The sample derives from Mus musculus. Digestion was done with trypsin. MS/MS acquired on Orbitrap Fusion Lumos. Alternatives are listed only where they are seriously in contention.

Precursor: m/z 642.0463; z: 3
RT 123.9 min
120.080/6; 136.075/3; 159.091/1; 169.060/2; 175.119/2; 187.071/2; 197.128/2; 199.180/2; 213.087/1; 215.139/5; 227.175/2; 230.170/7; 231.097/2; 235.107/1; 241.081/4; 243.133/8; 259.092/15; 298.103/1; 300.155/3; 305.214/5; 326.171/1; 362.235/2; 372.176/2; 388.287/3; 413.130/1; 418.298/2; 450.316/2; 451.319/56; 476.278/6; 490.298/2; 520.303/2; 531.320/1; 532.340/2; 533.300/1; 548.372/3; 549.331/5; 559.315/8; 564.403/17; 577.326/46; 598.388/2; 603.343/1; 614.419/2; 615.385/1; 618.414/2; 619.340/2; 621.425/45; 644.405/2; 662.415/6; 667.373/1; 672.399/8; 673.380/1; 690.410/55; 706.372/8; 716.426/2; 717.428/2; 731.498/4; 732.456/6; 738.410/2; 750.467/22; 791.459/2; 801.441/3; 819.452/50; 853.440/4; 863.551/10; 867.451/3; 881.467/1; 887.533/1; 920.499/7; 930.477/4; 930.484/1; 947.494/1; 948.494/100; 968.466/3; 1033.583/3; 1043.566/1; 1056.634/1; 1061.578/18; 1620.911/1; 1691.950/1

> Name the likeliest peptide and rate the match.
(+304.21)-GNTLEEILEGLK(+304.21)
How sure: 0.99

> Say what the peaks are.
169.060 -> int EG-H2O | 187.071 -> int EG | 197.128 -> int TL-H2O | 199.180 -> int IL-CO | 215.139 -> int TL | 227.175 -> int IL | 231.097 -> int EE-CO | 241.081 -> int EE-H2O | 243.133 -> int LE | 259.092 -> int EE | 300.155 -> int LEG | 305.214 -> tag ion | 362.235 -> b1 | 372.176 -> int LEE | 451.319 -> y1 | 476.278 -> b2 | 549.331 -> a3 | 559.315 -> b3-H2O | 564.403 -> y2 | 577.326 -> b3 | 621.425 -> y3 | 662.415 -> a4 | 672.399 -> b4-H2O | 673.380 -> b4-NH3 | 690.410 -> b4 | 732.456 -> y4-H2O | 750.467 -> y4 | 791.459 -> a5 | 801.441 -> b5-H2O | 819.452 -> b5 | 863.551 -> y5 | 920.499 -> a6 | 930.484 -> b6-H2O | 948.494 -> b6 | 1033.583 -> a7 | 1043.566 -> b7-H2O | 1061.578 -> b7